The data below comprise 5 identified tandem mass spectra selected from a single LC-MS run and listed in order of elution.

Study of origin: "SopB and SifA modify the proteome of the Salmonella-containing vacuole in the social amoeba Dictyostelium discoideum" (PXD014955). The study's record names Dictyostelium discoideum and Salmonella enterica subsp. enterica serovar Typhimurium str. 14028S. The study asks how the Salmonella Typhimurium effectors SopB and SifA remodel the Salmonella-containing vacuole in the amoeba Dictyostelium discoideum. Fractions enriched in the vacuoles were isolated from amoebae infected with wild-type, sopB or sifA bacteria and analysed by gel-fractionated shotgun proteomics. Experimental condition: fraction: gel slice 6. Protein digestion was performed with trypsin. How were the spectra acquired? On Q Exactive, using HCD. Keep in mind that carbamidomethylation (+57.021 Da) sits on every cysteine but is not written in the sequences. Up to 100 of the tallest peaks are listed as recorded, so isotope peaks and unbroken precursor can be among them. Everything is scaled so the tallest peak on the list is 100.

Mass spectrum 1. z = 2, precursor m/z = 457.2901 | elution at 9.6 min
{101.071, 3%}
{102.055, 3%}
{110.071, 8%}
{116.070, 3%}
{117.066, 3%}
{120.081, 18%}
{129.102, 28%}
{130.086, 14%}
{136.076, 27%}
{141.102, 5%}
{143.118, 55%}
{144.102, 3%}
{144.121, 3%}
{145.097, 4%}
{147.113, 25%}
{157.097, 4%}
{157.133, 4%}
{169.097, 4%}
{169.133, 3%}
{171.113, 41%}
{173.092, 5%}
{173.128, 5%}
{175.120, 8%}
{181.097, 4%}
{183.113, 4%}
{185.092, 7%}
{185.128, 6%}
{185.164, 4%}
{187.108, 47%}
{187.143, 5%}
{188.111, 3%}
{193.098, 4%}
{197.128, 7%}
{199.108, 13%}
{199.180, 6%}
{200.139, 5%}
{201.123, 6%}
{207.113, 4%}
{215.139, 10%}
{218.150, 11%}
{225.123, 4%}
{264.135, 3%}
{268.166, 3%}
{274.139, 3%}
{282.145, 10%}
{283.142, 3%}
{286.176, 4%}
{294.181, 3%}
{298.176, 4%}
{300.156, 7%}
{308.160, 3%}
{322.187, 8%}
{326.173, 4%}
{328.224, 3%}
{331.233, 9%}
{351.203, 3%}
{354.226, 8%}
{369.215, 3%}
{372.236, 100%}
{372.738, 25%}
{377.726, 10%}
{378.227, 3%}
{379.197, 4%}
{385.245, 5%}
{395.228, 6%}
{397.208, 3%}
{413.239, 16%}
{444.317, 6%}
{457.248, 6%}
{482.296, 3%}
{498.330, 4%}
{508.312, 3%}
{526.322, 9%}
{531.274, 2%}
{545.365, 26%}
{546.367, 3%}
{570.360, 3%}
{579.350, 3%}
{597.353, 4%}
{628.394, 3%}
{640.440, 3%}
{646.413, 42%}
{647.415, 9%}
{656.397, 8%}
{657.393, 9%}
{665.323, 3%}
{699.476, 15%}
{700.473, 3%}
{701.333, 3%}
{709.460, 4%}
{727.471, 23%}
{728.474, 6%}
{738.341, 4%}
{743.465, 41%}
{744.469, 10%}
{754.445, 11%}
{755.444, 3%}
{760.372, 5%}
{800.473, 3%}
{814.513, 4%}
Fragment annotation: [(147.113, "y1"), (218.150, "y2"), (331.233, "y3"), (444.317, "y4"), (545.365, "y5"), (646.413, "y6"), (743.465, "y7"), (372.236, "y7²⁺"), (171.113, "b2"), (268.166, "b3"), (369.215, "b4"), (129.102, "y1-H2O"), (130.086, "y1-NH3"), (200.139, "y2-H2O"), (201.123, "y2-NH3"), (351.203, "b4-H2O"), (143.118, "a2"), (141.102, "int. AP-CO"), (157.133, "int. LA-CO"), (169.097, "int. AP"), (181.097, "int. PT-H2O"), (185.128, "int. LA"), (187.143, "int. TL-CO"), (197.128, "int. TL-H2O"), (199.108, "int. PT"), (215.139, "int. TL"), (282.145, "int. PTT-H2O"), (300.156, "int. PTT"), (328.224, "int. TLL"), (413.239, "int. PTTL"), (526.322, "int. PTTLL"), (144.121, "a2 iso1"), (372.738, "y7²⁺ iso1"), (546.367, "y5 iso1"), (647.415, "y6 iso1"), (744.469, "y7 iso1")]
Peptide matches:
#1 VAPTTLLAK (99%)
Chemical formula: C42H76N10O12
Matched intensity: 59%
Protein: Hydroxymethylglutaryl-CoA synthase A (hgsA, P54872)
Protein's organism: Dictyostelium discoideum

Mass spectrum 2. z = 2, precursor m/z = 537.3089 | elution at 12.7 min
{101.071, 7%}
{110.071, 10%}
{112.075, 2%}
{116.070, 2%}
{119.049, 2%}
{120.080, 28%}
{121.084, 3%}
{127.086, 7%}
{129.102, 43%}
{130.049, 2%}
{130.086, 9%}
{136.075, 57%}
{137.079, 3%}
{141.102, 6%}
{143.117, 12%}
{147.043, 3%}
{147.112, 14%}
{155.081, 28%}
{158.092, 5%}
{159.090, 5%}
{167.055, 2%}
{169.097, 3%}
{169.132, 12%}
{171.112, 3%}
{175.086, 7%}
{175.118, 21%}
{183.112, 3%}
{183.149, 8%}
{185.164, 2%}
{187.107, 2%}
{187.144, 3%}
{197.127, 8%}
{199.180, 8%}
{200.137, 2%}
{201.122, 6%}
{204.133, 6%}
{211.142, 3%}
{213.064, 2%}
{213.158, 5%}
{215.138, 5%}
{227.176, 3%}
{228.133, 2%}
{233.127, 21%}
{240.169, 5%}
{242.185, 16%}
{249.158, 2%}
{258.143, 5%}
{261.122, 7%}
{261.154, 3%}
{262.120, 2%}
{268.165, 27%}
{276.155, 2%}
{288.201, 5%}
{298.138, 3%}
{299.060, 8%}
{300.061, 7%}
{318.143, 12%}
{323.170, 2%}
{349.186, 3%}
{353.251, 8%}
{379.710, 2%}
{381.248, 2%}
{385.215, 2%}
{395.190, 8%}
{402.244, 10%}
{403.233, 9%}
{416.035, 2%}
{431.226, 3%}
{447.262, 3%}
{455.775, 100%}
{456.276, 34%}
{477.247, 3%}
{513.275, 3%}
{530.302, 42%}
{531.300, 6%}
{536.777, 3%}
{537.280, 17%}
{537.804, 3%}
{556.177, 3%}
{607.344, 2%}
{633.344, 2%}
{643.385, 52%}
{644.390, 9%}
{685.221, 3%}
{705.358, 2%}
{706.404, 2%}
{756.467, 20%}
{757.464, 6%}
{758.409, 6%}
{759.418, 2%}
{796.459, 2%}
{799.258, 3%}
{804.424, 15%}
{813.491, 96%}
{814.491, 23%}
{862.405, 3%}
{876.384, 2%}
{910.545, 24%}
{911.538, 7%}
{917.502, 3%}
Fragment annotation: [(175.118, "y1"), (288.201, "y2"), (402.244, "y3"), (530.302, "y4"), (643.385, "y5"), (756.467, "y6"), (813.491, "y7"), (910.545, "y8"), (455.775, "y8²⁺"), (261.122, "b2"), (318.143, "b3"), (431.226, "b4"), (158.092, "y1-NH3"), (385.215, "y3-NH3"), (513.275, "y4-NH3"), (796.459, "y7-NH3"), (447.262, "y8-NH3²⁺"), (233.127, "a2"), (403.233, "a4"), (127.086, "int. PG-CO"), (143.117, "int. GL-CO"), (155.081, "int. PG"), (171.112, "int. GL"), (199.180, "int. LI-CO"), (200.137, "int. NI-CO"), (227.176, "int. LI"), (228.133, "int. NI"), (268.165, "int. PGL"), (381.248, "int. PGLI"), (101.071, "imm. Q"), (136.075, "imm. Y"), (137.079, "imm. Y iso1"), (456.276, "y8²⁺ iso1"), (531.300, "y4 iso1"), (644.390, "y5 iso1"), (757.464, "y6 iso1"), (814.491, "y7 iso1")]
Peptide matches:
#1 YPGLIQNIR (99%)
Chemical formula: C49H80N14O13
Matched intensity: 65%
Protein: 4-aminobutyrate aminotransferase (gabT, Q55FI1)
Protein's organism: Dictyostelium discoideum

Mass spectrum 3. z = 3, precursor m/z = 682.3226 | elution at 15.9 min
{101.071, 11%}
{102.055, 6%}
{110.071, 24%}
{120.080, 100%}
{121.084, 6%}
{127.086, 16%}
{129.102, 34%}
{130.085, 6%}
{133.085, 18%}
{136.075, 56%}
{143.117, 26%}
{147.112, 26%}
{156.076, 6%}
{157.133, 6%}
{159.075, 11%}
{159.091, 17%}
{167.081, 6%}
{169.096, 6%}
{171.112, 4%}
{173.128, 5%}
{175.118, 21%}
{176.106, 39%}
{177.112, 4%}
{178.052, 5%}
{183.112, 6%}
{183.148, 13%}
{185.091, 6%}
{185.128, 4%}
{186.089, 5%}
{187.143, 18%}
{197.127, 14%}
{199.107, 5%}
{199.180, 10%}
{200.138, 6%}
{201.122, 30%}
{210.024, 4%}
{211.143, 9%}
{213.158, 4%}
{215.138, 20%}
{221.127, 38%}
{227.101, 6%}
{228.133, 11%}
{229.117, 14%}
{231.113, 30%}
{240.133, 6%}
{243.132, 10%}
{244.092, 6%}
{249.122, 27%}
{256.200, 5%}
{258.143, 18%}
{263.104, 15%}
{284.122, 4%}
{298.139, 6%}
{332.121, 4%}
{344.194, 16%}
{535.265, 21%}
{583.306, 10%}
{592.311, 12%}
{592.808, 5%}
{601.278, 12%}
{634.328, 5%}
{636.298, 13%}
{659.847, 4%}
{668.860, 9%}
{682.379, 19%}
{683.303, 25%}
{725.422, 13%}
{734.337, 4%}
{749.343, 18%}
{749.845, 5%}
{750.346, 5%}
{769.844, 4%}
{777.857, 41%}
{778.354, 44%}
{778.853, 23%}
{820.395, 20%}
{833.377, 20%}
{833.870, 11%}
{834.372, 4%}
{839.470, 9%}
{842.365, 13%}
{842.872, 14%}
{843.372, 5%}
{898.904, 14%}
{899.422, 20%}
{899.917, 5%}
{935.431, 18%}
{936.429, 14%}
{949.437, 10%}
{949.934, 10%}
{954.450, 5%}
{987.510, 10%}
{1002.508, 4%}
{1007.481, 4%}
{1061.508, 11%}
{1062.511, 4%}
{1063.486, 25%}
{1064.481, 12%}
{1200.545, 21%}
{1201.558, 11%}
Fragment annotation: [(175.118, "y1"), (535.265, "y4"), (634.328, "y5"), (820.395, "y6"), (935.431, "y7"), (1063.486, "y8"), (1200.545, "y9"), (636.298, "y10²⁺"), (749.343, "y12²⁺"), (777.857, "y13²⁺"), (842.365, "y14²⁺"), (898.904, "y15²⁺"), (949.437, "y16²⁺"), (249.122, "b2"), (833.377, "y14-H2O²⁺"), (231.113, "b2-H2O"), (344.194, "b3-H2O"), (221.127, "a2"), (284.122, "int. EGP"), (298.139, "int. PEA"), (101.071, "imm. Q"), (102.055, "imm. E"), (110.071, "imm. H"), (120.080, "imm. F"), (159.091, "imm. W"), (121.084, "imm. F iso1"), (749.845, "y12²⁺ iso1"), (750.346, "y12²⁺ iso2"), (778.354, "y13²⁺ iso1"), (778.853, "y13²⁺ iso2"), (842.872, "y14²⁺ iso1"), (843.372, "y14²⁺ iso2"), (936.429, "y7 iso1"), (949.934, "y16²⁺ iso1"), (1064.481, "y8 iso1"), (1201.558, "y9 iso1")]
Peptide matches:
#1 FTLEGPEAHQDWVSCIR (99%)
Chemical formula: C90H133N25O28S
Matched intensity: 49%
Protein: Small ribosomal subunit protein RACK1 (gpbB, P46800)
Protein's organism: Dictyostelium discoideum

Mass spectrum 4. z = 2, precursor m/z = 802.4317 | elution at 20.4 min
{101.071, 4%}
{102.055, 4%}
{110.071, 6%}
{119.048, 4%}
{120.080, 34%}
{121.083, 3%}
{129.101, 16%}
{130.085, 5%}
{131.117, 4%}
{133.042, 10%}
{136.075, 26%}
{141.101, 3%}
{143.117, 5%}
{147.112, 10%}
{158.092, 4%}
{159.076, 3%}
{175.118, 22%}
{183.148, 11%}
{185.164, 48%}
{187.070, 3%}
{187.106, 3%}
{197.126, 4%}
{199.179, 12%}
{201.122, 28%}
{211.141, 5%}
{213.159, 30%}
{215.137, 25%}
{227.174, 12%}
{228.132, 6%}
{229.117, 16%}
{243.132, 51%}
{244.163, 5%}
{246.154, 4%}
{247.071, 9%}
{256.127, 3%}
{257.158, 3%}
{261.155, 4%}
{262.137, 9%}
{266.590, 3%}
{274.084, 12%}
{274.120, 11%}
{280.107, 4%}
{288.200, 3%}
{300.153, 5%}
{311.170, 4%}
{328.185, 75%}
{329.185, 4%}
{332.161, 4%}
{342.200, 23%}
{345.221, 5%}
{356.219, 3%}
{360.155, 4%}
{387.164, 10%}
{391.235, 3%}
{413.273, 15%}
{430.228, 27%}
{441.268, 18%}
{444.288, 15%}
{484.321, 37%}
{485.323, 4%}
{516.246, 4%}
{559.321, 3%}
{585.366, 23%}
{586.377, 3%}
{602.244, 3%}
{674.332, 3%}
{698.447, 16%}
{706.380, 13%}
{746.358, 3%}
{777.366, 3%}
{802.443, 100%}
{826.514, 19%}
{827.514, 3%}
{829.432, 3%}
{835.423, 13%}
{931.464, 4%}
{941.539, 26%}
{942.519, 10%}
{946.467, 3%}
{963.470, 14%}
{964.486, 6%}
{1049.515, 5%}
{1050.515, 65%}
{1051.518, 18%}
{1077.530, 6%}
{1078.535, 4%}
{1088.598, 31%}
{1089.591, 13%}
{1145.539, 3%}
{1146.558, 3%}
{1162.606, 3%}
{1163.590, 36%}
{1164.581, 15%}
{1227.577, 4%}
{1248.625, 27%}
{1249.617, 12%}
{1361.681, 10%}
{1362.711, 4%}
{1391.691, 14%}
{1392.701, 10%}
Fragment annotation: [(175.118, "y1"), (288.200, "y2"), (484.321, "y4"), (585.366, "y5"), (698.447, "y6"), (826.514, "y7"), (941.539, "y8"), (1088.598, "y9"), (1248.625, "y10"), (243.132, "b2"), (356.219, "b3"), (516.246, "b4"), (158.092, "y1-NH3"), (215.137, "a2"), (101.071, "imm. Q"), (102.055, "imm. E"), (120.080, "imm. F"), (133.042, "imm. C(cam)"), (121.083, "imm. F iso1"), (485.323, "y4 iso1"), (827.514, "y7 iso1")]
Peptide matches:
#1 LEICFDQLTPVIR (99%)
Chemical formula: C72H118N18O21S
Matched intensity: 27%
Protein: V-type proton ATPase subunit E (vatE, O00780)
Protein's organism: Dictyostelium discoideum

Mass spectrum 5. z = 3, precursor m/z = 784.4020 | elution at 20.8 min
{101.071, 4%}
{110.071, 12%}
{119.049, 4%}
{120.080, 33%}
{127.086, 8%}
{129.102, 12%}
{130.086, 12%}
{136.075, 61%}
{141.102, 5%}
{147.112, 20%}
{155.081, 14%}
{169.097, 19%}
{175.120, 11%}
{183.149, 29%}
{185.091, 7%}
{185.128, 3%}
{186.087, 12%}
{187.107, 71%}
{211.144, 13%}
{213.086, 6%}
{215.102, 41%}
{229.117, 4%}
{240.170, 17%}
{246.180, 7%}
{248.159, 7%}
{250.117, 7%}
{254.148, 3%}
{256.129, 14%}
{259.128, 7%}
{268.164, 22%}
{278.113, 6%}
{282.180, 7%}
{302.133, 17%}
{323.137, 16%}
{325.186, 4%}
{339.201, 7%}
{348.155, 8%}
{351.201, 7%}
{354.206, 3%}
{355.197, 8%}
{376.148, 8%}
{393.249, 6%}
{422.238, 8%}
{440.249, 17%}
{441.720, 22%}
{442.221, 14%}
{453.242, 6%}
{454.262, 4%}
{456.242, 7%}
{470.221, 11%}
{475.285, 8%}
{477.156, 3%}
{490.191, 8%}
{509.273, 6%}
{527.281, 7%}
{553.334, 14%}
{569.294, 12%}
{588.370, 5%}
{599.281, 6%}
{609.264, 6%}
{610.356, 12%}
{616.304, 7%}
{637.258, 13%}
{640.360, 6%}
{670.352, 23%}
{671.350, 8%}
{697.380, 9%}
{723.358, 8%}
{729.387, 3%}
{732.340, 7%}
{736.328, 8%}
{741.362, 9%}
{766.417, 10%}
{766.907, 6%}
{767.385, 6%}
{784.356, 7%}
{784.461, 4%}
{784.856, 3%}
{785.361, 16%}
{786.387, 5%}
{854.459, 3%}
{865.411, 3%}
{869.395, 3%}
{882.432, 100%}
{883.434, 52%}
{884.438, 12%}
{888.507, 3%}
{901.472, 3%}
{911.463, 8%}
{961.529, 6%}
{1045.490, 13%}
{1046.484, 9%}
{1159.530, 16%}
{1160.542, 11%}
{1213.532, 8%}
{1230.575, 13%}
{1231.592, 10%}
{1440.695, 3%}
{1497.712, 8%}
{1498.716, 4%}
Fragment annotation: [(147.112, "y1"), (246.180, "y2"), (393.249, "y3"), (254.148, "y4²⁺"), (670.352, "y5"), (882.432, "y7"), (441.720, "y7²⁺"), (1045.490, "y8"), (1159.530, "y9"), (1230.575, "y10"), (1440.695, "y12"), (1497.712, "y13"), (215.102, "b2"), (302.133, "b3"), (470.221, "b5"), (569.294, "b6"), (854.459, "b9"), (129.102, "y1-H2O"), (130.086, "y1-NH3"), (865.411, "y7-NH3"), (1213.532, "y10-NH3"), (723.358, "b8-H2O"), (187.107, "a2"), (127.086, "int. GP-CO"), (141.102, "int. PA-CO"), (155.081, "int. GP"), (169.097, "int. PA"), (183.149, "int. PI-CO"), (185.091, "int. SP"), (185.128, "int. AI"), (186.087, "int. AN"), (211.144, "int. PI"), (213.086, "int. PD"), (250.117, "int. NY-CO"), (256.129, "int. SPA"), (268.164, "int. PAV"), (278.113, "int. NY"), (282.180, "int. PIA"), (339.201, "int. AIGP"), (355.197, "int. VSPA"), (376.148, "int. YPD"), (440.249, "int. PAVTA"), (490.191, "int. NYPD"), (553.334, "int. PAVTAI"), (637.258, "int. PDYNF"), (736.328, "int. PDYNFV"), (120.080, "imm. F"), (136.075, "imm. Y"), (442.221, "y7²⁺ iso1"), (671.350, "y5 iso1"), (883.434, "y7 iso1"), (884.438, "y7 iso2"), (1160.542, "y9 iso1"), (1498.716, "y13 iso1")]
Peptide matches:
#1 DVSPAVTAIGPIANYPDYNFVK (99%)
Chemical formula: C109H163N25O33
Matched intensity: 73%
Protein: Mitochondrial-processing peptidase subunit beta (mppB, Q4W6B5)
Protein's organism: Dictyostelium discoideum